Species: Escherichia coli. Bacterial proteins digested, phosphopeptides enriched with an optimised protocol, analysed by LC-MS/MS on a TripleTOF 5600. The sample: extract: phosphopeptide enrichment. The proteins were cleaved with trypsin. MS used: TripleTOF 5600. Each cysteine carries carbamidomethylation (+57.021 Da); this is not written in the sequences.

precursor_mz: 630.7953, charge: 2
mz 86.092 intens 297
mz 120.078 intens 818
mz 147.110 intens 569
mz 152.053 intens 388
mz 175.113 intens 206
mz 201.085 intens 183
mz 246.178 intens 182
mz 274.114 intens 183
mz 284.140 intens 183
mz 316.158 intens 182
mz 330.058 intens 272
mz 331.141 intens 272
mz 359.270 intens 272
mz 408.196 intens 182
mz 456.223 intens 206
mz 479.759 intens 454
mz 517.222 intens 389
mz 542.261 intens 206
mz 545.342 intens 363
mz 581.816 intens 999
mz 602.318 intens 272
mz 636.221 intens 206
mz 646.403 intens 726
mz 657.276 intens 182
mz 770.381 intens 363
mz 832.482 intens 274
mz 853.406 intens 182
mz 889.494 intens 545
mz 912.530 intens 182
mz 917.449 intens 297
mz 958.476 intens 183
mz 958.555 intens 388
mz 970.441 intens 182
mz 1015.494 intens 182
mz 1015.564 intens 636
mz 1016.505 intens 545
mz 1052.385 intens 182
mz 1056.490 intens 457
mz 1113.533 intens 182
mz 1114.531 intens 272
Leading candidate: FGS[Phospho]GWTWLVK, probability 99%
PTMs: phosphorylation on S3
Formula: C59H82N13O16P
Intensity explained: 57%
Source protein: Superoxide dismutase [Fe] (sodB, P0AGD5)
Cleavage: one end was not made by the enzyme
Marked peaks:
120.078	F immonium
147.110	y1
246.178	y2
274.114	b3-H3PO4
331.141	b4-H3PO4
359.270	y3
479.759	y8-H3PO4++
517.222	b5-H3PO4
545.342	y4
581.816	precursor-H3PO4++
646.403	y5
832.482	y6
889.494	y7
917.449	b8-H3PO4
1016.505	b9-H3PO4
1056.490	y8
1113.533	y9